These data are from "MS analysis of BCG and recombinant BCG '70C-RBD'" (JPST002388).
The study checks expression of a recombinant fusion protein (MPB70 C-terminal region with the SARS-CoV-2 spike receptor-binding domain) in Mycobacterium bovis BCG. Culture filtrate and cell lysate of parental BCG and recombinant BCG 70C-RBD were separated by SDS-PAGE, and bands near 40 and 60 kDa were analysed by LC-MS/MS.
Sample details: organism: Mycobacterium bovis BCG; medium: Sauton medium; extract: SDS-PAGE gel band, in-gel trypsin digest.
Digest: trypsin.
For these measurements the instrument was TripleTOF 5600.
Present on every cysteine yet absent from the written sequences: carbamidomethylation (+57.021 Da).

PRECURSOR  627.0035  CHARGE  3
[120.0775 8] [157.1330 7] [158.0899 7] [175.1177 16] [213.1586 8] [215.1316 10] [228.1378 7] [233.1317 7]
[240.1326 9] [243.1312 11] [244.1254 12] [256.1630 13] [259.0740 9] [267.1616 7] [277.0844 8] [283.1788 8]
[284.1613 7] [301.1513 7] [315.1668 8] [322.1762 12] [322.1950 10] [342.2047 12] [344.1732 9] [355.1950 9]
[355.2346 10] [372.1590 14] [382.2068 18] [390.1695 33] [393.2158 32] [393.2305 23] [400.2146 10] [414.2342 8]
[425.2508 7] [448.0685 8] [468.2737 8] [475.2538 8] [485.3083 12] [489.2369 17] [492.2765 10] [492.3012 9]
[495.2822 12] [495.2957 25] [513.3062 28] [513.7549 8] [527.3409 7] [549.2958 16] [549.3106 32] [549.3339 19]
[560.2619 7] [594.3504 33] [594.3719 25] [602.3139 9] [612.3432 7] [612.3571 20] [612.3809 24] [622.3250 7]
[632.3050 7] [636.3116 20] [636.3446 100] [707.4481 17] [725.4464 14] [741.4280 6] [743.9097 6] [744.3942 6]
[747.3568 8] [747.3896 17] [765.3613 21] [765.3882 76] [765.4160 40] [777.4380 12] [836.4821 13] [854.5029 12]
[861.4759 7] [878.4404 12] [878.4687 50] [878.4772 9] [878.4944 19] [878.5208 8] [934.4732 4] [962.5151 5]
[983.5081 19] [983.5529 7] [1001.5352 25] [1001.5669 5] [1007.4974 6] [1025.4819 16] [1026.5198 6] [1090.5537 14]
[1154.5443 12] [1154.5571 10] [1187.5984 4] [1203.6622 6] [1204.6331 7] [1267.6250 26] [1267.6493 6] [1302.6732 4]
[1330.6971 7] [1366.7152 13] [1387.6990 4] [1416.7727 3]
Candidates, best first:
  VGTAALVLEM(+15.99)IESGVAFR (very high, 99%)
Mods: oxidation on M10; Molecular formula: C83H139N21O26S; Calculated mass: 1877.9921 Da; Precursor mass error: -1.8 ppm; Cleavages seen: 12 of 17; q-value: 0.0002; Order not fixed by the main ion series: V1-A5, A16-F17
Labelled peaks: 158.0899 y1-NH3, 175.1177 y1, 213.1586 internal LV, 240.1326 b3-H2O, 259.0740 internal EM(+15.99)-H2O, 277.0844 internal EM(+15.99), 301.1513 internal GTAA, 315.1668 internal SGVA, 342.2047 internal VLE, 355.2346 internal AALV, 372.1590 internal LEM(+15.99)-H2O, 382.2068 b5-H2O, 390.1695 internal LEM(+15.99), 393.2305 y3, 400.2146 b5, 485.3083 a6, 489.2369 internal VLEM(+15.99), 492.3012 y4, 495.2957 b6-H2O, 513.3062 b6, 549.3106 y5, 594.3504 b7-H2O, 612.3809 b7, 636.3446 y6, 707.4481 b8-H2O, 725.4464 b8, 747.3896 y7-H2O, 765.3882 y7, 836.4821 b9-H2O, 854.5029 b9, 878.4772 y8, 983.5081 b10-H2O, 1001.5352 b10, 1007.4974 y9-H2O, 1090.5537 y10-CH4SO, 1154.5571 y10, 1267.6250 y11, 1330.6971 b13, 1366.7152 y12, 1387.6990 b14